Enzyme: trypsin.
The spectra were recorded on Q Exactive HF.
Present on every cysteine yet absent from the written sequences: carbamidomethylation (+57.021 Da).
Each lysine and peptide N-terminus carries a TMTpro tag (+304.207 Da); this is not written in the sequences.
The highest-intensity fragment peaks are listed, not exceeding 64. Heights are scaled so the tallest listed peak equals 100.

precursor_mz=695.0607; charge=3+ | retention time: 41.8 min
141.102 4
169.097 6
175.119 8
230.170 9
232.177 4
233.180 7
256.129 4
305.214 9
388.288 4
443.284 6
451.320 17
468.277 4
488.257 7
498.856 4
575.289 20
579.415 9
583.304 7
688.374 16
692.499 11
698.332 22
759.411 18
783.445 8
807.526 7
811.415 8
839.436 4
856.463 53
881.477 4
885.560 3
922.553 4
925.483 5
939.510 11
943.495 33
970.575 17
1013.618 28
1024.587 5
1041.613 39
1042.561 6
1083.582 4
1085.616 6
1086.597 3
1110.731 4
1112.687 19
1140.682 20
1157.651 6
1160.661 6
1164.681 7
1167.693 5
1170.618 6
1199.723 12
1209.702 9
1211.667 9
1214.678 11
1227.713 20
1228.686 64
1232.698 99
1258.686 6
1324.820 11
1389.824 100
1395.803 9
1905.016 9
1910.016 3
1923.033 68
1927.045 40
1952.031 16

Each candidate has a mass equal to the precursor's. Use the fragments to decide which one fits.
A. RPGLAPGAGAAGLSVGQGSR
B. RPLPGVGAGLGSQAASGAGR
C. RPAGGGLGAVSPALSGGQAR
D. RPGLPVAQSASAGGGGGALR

C fits best. b and y ions matched: 1 for A, 2 for B, 14 for C and 1 for D.

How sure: 99%
Peak assignments: y9 (856.463), b9 (1041.613), y10 (943.495), a9 (1013.618), b11 (1227.713), y6 (575.289), b10 (1140.682), a10 (1112.687), y8 (759.411), b8 (970.575), y7 (688.374), a11 (1199.723), tag ion (305.214), b13 (1395.803), b11-H2O (1209.702), b6-NH3 (783.445), y1 (175.119), y5 (488.257), y13 (1170.618), y11 (1042.561), y10-H2O (925.483), b9-NH3 (1024.587), int(SPA) (256.129), y9-NH3 (839.436)